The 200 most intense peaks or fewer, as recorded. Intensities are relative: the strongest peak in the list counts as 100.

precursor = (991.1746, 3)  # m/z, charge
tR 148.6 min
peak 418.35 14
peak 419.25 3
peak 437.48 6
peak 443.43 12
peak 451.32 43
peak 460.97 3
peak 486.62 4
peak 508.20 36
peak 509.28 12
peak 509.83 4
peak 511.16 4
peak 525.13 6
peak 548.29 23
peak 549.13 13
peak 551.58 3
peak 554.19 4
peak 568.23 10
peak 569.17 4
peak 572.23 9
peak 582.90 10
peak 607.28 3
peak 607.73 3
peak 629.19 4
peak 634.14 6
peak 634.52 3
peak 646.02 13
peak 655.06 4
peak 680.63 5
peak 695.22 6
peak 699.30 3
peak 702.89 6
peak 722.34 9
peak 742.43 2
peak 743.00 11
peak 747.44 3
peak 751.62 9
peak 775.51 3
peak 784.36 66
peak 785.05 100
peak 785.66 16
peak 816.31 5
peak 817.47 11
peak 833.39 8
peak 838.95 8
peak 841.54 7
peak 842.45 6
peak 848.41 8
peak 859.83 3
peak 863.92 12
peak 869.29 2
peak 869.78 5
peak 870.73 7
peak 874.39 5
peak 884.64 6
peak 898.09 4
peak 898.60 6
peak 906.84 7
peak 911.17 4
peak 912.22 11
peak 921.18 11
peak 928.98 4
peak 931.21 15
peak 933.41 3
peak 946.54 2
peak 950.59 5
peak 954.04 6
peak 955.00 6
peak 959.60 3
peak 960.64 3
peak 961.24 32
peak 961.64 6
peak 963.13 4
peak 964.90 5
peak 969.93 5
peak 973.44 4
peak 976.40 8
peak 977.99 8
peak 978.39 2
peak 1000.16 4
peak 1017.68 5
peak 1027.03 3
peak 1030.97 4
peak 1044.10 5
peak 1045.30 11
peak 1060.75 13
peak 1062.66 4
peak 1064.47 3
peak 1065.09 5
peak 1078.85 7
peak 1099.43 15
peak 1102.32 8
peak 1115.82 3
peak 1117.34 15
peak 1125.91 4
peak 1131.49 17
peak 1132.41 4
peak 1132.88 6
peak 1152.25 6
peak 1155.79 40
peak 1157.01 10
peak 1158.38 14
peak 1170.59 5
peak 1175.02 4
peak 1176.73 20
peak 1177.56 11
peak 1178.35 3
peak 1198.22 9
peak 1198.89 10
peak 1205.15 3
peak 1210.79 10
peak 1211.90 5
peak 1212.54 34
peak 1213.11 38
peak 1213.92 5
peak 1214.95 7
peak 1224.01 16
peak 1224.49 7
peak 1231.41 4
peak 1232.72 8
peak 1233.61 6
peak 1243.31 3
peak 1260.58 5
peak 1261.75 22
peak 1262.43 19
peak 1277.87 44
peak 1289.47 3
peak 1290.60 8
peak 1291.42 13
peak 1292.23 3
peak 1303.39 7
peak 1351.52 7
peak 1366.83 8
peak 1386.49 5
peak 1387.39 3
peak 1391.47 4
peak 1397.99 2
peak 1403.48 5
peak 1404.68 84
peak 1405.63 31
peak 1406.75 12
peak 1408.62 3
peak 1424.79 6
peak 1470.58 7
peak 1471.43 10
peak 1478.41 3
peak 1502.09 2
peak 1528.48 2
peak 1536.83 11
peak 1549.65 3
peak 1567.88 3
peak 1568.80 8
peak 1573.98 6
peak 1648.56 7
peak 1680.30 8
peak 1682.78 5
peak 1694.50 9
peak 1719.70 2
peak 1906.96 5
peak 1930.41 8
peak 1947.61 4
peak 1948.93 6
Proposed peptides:
1) (tmtpro)-IPDWC(cam)SLNNPPLEMMFDVGK(tmtpro), 99%
PTMs: a TMTpro tag on the N-terminus, carbamidomethylation on C5 and a TMTpro tag on K20
Theoretical neutral mass: 2970.4939 Da
Precursor mass error: +2.7 ppm
Intensity explained: 31%
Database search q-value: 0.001
Taxon: Mus musculus
Neutral mass: 2970.502 Da
Fragment assignments: b(1)+ at 418.35; b(1)+ M+1 at 419.25; y(1)+ at 451.32; y(2)+ at 508.20; y(2)+ M+1 at 509.28; y(3)+ at 607.28; b(8)++ at 646.02; y(4)+ at 722.34; b(10)++ at 751.62; y(11)++ at 784.36; b(4)+ at 816.31; y(12)++ at 841.54; y(13)++ at 898.60; b(13)-H2O++ at 912.22; b(13)++ at 921.18; y(14)++ at 955.00; b(5)+ at 976.40; y(7)+ at 1131.49; y(7)+ M+1 at 1132.41; b(7)+ at 1176.73; b(7)+ M+1 at 1177.56; y(8)+ at 1260.58; y(19)++ at 1277.87; b(8)+ at 1290.60; b(9)+ at 1404.68; b(9)+ M+1 at 1405.63; y(11)+ at 1567.88

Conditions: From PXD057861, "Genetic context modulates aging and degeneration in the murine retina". Sample species: Mus musculus. Experimental condition: material: retina; mixed conditions: nine mouse strains at 4, 12 and 18 months, both sexes, plus pooled carrier channel. Protein digestion was performed with trypsin. Spectra from Orbitrap Eclipse, fragmentation method CID. Expect fragment mass errors of up to 0.5 m/z.